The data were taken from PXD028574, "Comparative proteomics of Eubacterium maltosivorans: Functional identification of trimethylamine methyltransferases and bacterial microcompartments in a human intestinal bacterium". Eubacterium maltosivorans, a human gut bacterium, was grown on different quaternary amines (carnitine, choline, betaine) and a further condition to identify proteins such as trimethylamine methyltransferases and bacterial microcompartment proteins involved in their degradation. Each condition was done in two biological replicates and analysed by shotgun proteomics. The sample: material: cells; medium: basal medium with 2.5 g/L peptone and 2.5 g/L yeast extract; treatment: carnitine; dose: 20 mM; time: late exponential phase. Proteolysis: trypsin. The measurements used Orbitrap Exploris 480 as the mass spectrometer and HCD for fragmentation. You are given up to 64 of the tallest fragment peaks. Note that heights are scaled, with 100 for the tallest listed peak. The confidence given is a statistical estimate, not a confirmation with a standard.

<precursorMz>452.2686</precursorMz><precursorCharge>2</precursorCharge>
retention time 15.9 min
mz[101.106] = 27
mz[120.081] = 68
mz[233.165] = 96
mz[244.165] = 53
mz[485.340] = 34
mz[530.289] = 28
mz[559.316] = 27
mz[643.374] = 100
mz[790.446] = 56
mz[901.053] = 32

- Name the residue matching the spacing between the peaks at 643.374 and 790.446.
  They sit 147.072 apart, and that matches phenylalanine (F) (residue mass 147.068).

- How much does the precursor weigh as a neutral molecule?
  902.523 Da [(m/z − 1.00728) × 2].

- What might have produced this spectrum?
  * IFITNAPK, confident

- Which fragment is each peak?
  244.17 y2, 530.29 y5, 643.37 y6, 790.45 y7, 233.17 a2, 101.11 imm(K), 120.08 imm(F)

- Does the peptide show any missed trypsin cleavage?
  None.

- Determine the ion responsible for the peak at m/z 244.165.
  m/z 244.165, ion y2, the last 2 residues (PK), charge 1+.